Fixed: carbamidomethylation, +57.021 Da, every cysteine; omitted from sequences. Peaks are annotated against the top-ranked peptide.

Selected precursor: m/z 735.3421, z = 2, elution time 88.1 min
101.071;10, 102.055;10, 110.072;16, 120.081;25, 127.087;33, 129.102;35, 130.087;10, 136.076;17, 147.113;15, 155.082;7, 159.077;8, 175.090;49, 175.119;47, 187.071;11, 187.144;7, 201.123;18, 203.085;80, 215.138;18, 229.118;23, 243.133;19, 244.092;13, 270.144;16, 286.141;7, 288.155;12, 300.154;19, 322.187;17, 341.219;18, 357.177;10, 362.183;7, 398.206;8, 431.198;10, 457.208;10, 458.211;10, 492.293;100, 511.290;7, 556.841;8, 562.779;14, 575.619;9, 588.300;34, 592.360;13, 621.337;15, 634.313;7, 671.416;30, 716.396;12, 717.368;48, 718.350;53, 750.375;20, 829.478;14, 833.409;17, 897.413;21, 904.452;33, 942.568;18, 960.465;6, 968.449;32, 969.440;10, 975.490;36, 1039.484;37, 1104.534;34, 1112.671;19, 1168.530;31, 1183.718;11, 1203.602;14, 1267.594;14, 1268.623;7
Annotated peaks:
175.119 → y(1) +R
322.187 → y(2) +F
492.293 → y(4) +GI
621.337 → y(5) +E
750.375 → y(6) +E
897.413 → y(7) +M(ox)
968.449 → y(8) +A
1039.484 → y(9) +A
1168.530 → y(10) +E
1267.594 → y(11) +V
203.085 → b(2) +AM
431.198 → b(4) +VE
833.409 → y(7)-CH4SO
904.452 → y(8)-CH4SO
975.490 → y(9)-CH4SO
1104.534 → y(10)-CH4SO
1203.602 → y(11)-CH4SO
175.090 → a(2)
300.154 → int(VEA)
102.055 → immonium E
120.081 → immonium F
Top hit: AMVEAAM(ox)EEGIFR
Conf.: near certain, 99%
Lower-ranked matches: none close
Mods: oxidation on M7; Precursor mass error: +0.4 ppm; From protein: Voltage-dependent L-type calcium channel subunit alpha-1S (Cacna1s, Q02789); Position in protein: 1587-1599; Residues whose order the peaks leave open: A1-M2, G10-I11

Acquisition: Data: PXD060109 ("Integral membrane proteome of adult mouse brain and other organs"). The biological source of the sample is Mus musculus. Experimental condition: genotype: wild type; material: skeletal muscle; extract: integral membrane fraction (carbonate-extracted); time: adult. Protease for the digest: trypsin.